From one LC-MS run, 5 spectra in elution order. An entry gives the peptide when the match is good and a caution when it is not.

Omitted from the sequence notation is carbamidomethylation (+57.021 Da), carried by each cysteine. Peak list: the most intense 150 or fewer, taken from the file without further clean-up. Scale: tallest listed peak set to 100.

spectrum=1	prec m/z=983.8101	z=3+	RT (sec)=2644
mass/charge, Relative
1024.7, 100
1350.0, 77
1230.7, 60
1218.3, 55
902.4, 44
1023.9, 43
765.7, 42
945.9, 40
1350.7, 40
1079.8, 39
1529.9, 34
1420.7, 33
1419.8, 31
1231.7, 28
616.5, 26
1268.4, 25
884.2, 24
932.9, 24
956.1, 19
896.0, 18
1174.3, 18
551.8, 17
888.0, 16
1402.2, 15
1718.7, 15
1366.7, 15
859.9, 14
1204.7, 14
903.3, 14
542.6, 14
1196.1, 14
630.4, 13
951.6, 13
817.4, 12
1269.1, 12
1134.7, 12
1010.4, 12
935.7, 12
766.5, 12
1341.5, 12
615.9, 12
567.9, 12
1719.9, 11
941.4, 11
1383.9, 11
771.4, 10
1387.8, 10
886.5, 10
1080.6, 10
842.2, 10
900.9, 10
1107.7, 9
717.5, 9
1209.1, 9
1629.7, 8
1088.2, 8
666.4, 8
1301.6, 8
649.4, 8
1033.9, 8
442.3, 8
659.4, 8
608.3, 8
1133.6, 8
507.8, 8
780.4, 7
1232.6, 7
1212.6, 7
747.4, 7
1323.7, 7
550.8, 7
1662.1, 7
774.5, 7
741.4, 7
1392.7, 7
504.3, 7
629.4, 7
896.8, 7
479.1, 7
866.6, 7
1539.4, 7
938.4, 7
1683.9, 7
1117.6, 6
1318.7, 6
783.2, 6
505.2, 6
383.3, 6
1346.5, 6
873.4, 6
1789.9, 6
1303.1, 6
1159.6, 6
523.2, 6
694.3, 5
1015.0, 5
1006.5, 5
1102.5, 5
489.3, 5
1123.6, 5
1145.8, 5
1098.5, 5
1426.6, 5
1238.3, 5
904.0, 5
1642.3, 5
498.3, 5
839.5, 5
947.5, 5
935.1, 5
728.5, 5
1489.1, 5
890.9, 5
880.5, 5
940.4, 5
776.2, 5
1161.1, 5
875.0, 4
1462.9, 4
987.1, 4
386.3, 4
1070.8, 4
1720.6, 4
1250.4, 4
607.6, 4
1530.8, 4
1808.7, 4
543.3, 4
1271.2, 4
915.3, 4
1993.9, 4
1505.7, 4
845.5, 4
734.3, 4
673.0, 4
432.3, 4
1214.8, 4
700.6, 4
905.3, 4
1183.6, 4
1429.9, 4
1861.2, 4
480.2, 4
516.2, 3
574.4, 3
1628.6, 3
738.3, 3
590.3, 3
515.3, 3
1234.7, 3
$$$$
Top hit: IHYTSTAQPCPYPMAPPN(+0.98)GHVSPVQAK
Chance of being right: 0.35
Competing matches: IHYTSTAQPCPYPMAPPNGHVSPVQAK with an M+1 precursor (0.30); other (0.35)
Deamidation and a 13C precursor both add about 1 Da.
Ion assignments for the first candidate: a3 (386.3) | b4 (515.3) | y5 (542.6) | y11++ (567.9) | y12++ (616.5) | y6 (629.4) | y14++ (717.5) | y7 (728.5) | y15++ (765.7) | b15++ (859.9) | y17++ (896.0) | b8 (902.4) | b8 isotope (903.3) | y19++ (1024.7) | y20-H2O++ (1079.8) | y11-NH3 (1117.6) | y11 (1134.7) | b10 (1159.6) | b21++ (1161.1) | b22++ (1204.7) | y23-H2O++ (1209.1) | y23++ (1218.3) | y25++ (1350.0) | b25++ (1366.7) | b26++ (1402.2) | b12 (1419.8) | b12 isotope (1420.7) | b14-H2O (1629.7) | b15 (1718.7) | b15 isotope (1719.9)

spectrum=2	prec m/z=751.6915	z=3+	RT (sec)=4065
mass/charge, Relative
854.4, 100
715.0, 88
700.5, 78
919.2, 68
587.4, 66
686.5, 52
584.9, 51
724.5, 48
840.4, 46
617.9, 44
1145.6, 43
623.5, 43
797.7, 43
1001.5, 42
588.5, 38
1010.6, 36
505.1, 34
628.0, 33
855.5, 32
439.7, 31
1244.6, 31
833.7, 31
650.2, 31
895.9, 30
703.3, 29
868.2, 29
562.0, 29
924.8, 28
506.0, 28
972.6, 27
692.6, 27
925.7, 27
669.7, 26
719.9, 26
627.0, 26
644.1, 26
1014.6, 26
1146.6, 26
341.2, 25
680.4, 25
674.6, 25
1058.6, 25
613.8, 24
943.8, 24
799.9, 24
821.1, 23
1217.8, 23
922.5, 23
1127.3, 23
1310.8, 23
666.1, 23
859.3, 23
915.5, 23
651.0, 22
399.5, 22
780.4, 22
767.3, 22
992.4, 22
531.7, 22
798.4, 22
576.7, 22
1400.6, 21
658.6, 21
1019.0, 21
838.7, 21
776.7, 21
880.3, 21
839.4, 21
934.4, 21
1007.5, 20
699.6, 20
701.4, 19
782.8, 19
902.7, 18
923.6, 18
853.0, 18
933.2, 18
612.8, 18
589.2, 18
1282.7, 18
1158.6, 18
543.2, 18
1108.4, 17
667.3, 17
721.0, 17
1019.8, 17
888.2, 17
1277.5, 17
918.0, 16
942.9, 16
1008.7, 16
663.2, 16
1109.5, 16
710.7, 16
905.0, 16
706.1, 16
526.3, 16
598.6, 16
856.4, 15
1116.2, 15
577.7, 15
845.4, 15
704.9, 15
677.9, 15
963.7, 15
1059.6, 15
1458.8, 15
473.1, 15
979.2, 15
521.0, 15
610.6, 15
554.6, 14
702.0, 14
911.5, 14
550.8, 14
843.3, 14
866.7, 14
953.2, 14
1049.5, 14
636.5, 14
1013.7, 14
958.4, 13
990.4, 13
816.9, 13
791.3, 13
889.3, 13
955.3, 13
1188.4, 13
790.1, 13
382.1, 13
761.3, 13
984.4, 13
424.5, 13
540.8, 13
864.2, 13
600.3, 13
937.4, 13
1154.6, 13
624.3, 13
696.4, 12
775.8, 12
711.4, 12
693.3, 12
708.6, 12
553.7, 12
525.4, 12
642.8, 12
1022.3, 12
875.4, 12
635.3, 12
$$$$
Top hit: (+27.99)-KPDVSHGEMVSGFGPIYNYK
Chance of being right: 0.70
Competing matches: KPDVS(+27.99)HGEMVSGFGPIYNYK (0.10); K(+27.99)PDVSHGEMVSGFGPIYNYK (0.05)
The site of the modification is ambiguous.
Ion assignments for the first candidate: b8++ (439.7) | b9++ (505.1) | y4 (587.4) | b11++ (598.6) | b12-H2O++ (617.9) | b12++ (627.0) | y5 (700.5) | y5 isotope (701.4) | y6 (797.7) | y7 (854.4) | y7 isotope (855.5) | b17++ (915.5) | b18++ (972.6) | y8 (1001.5) | y9 (1058.6) | y9 isotope (1059.6) | y10 (1145.6) | y10 isotope (1146.6) | y11 (1244.6)

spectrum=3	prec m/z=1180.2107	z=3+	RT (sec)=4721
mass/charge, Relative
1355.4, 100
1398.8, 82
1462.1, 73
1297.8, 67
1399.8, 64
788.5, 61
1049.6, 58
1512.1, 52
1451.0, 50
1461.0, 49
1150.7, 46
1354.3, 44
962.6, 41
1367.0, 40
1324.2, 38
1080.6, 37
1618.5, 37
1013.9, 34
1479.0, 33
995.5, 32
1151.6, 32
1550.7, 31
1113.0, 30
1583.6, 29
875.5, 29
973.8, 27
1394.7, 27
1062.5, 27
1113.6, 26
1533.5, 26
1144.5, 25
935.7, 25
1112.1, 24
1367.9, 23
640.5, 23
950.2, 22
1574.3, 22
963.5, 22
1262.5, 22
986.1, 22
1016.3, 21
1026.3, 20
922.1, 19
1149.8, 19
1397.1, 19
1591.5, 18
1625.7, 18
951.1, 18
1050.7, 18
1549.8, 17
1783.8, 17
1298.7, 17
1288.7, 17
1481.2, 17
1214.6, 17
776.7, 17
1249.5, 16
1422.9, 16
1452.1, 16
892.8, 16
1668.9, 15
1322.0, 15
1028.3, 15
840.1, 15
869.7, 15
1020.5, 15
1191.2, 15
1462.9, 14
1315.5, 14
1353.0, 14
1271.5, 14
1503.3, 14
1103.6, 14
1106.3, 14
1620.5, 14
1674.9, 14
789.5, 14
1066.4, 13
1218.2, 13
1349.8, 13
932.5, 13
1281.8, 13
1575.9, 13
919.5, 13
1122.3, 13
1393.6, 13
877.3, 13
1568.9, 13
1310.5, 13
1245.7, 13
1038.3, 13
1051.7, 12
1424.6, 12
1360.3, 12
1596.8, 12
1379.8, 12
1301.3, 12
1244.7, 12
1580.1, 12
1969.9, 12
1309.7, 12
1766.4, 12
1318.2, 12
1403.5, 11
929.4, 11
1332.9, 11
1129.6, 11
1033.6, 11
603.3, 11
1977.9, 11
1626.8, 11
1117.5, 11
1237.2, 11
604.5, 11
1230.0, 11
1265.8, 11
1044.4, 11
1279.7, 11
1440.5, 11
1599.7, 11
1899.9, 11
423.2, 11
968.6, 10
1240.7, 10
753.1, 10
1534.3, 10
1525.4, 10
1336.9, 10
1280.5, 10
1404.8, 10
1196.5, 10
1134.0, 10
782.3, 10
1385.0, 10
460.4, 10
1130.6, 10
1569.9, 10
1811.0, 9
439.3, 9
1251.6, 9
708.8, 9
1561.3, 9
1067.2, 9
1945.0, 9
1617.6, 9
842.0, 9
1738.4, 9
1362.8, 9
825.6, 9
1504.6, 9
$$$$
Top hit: ADIGCTPGSGKDYAGVFSDAGLTFTSSSGQQTAQR with an M+1 precursor
Chance of being right: 0.90
Share of listed intensity explained: 35%; Backbone bonds with an ion: 19 of 34; Order taken from the database: A1-I3, C5-T6, P7-A14, F17-S18, G29-Q30, Q31-A33, Q34-R35
Ion assignments: y5 (603.3) | y7 (788.5) | y7 isotope (789.5) | y8 (875.5) | b18++ (892.8) | b19++ (950.2) | y9 (962.6) | y9 isotope (963.5) | b21++ (1013.9) | y10 (1049.6) | y10 isotope (1050.7) | y32+++ (1080.6) | y11 (1150.7) | y11 isotope (1151.6) | b26++ (1288.7) | y12 (1297.8) | y12 isotope (1298.7) | b28-H2O++ (1367.0) | b14 (1393.6) | y13 (1398.8) | y13 isotope (1399.8) | b15 (1451.0) | b15 isotope (1452.1) | y29++ (1461.0) | y14 (1512.1) | b16 (1549.8) | y15 (1568.9) | y15 isotope (1569.9) | y31++ (1591.5) | b33++ (1618.5) | b18 (1783.8) | b20 (1969.9)

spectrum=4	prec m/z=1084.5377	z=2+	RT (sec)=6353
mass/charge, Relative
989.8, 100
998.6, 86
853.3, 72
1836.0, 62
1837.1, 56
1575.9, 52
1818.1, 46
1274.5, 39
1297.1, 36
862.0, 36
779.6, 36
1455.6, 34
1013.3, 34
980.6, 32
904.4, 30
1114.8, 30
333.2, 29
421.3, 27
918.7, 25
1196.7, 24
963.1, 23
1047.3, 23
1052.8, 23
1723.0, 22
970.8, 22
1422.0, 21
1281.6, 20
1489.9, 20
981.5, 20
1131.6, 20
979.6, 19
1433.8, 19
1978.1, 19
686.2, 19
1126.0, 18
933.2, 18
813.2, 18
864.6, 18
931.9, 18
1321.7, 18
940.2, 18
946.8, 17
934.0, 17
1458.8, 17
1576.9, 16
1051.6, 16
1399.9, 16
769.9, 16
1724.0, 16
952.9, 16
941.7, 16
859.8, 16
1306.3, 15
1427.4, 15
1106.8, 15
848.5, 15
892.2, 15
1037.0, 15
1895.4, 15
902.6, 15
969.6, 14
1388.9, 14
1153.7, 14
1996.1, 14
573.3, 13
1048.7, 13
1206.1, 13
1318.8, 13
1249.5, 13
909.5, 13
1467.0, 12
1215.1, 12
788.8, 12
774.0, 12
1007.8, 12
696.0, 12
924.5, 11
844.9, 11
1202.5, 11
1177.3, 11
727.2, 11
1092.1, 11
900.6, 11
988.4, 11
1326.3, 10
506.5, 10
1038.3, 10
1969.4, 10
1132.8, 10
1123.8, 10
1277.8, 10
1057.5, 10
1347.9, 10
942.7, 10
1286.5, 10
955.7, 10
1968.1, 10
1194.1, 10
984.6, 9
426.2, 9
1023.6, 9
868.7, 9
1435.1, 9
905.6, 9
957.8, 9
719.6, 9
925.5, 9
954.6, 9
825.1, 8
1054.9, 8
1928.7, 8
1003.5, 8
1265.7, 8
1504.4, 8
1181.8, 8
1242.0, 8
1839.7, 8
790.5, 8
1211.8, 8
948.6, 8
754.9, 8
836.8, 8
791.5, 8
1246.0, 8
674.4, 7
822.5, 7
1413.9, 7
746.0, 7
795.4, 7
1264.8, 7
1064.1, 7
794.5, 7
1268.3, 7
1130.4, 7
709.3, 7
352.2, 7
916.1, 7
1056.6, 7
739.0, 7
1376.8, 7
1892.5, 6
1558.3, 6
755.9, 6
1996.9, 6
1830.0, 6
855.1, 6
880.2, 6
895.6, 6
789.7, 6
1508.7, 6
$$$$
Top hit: EVGTPHGIILDSVDAAFICPG
Chance of being right: 0.99
Share of listed intensity explained: 22%; Backbone bonds with an ion: 9 of 20; Order taken from the database: E1-V2, G3-I8, L10-V13, P20-G21
Ion assignments: y3 (333.2) | b8 (791.5) | b17++ (862.0) | b9 (904.4) | b9 isotope (905.6) | y19++ (970.8) | b19++ (998.6) | y12 (1264.8) | b13 (1318.8) | b14 (1433.8) | b16 (1575.9) | b16 isotope (1576.9) | b17 (1723.0) | b17 isotope (1724.0) | b18 (1836.0) | b18 isotope (1837.1) | a19 (1968.1) | b19-H2O (1978.1) | b19 (1996.1) | b19 isotope (1996.9)

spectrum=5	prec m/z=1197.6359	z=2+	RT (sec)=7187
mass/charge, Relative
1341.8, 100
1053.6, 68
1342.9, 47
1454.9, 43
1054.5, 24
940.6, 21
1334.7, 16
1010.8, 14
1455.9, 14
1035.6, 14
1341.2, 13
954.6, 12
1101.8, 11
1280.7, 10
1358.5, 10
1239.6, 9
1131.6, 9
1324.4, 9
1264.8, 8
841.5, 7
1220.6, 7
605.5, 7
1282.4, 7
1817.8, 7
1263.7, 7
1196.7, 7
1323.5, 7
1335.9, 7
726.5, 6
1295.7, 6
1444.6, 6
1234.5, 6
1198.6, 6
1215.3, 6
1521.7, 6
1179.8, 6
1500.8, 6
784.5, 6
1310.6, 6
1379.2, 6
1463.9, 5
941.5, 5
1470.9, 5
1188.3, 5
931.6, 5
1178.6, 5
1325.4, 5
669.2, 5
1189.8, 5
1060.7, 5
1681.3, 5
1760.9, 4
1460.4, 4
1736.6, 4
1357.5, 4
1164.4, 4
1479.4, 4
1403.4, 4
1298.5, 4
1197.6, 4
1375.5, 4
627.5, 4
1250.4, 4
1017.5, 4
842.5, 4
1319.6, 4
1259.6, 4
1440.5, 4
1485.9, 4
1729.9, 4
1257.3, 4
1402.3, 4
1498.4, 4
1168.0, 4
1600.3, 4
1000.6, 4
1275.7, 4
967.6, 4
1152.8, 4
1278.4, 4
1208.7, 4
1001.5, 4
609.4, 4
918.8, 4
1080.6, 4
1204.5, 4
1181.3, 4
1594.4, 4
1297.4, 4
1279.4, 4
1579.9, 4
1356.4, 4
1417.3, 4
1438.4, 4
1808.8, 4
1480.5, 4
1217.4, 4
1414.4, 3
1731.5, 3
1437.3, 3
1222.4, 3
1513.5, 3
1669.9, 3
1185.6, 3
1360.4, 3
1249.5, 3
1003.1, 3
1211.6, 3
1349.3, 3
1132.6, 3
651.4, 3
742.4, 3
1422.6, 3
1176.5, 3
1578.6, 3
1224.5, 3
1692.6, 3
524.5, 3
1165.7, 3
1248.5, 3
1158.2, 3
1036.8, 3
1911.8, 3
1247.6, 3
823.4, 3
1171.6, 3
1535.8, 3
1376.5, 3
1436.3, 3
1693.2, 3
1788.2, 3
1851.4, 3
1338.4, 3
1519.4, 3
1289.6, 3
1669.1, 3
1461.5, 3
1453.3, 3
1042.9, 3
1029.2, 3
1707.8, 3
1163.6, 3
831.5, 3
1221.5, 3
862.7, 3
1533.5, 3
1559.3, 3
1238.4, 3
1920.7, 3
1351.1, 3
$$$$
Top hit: VPTADLEDVLPLAEDITNILSK(+27.99)
Chance of being right: 0.40
Competing matches: other (0.60)
Ion assignments: b7 (726.5) | b8-H2O (823.4) | b8 (841.5) | b8 isotope (842.5) | y8 (931.6) | b9 (940.6) | b9 isotope (941.5) | b10-H2O (1035.6) | b10 (1053.6) | b10 isotope (1054.5) | y9 (1060.7) | y10 (1131.6) | b12 (1263.7) | b13 (1334.7) | y12 (1341.8) | y12 isotope (1342.9) | y13 (1454.9) | y13 isotope (1455.9) | b14 (1463.9)

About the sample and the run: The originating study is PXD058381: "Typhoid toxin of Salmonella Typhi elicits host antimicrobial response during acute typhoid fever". This sample is of Homo sapiens origin. Cleaved with trypsin. These are CID spectra acquired on LTQ Orbitrap Elite. Low-resolution MS/MS; allow 0.5 m/z on fragment masses.